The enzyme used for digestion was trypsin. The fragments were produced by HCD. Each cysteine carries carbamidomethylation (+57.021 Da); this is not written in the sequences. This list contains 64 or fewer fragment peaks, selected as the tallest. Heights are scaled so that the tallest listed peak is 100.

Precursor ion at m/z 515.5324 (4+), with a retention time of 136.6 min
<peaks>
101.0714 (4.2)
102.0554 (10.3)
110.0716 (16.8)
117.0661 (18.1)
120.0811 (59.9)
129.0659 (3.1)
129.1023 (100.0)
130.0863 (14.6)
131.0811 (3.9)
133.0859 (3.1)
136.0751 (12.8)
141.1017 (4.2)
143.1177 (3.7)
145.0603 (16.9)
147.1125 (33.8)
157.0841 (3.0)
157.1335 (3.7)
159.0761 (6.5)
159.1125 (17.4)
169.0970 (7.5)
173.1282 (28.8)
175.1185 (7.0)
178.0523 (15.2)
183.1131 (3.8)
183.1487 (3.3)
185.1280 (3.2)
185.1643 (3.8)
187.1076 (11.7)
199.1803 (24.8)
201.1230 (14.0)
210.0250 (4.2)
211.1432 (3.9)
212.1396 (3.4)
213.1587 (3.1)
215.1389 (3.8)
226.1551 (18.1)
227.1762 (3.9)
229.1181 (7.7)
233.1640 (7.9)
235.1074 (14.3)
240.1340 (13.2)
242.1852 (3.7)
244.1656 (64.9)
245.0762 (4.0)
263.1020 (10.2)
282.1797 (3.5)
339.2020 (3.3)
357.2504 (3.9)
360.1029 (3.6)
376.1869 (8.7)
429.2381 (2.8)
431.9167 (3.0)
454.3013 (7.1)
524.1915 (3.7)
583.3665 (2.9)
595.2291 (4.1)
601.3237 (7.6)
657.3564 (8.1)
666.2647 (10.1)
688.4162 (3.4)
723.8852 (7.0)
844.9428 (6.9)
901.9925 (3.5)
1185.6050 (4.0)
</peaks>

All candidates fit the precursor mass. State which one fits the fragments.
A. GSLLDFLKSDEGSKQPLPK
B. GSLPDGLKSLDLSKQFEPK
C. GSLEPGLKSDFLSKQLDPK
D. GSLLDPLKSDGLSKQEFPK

Which one? A, GSLLDFLKSDEGSKQPLPK.

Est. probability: 0.99
Matched peaks: y1-H2O = 129.1023, y2 = 244.1656, immonium F = 120.0811, y1 = 147.1125, y2-H2O = 226.1551, a2 = 117.0661, b2 = 145.0603, y1-NH3 = 130.0863, b3-H2O = 240.1340, immonium E = 102.0554, internal LDF = 376.1869, y12(2+) = 657.3564, y16(3+) = 601.3237, y4 = 454.3013, y15(2+) = 844.9428, immonium Q = 101.0714, y11 = 1185.6050, y3 = 357.2504, internal QPL = 339.2020, b8-NH3(2+) = 429.2381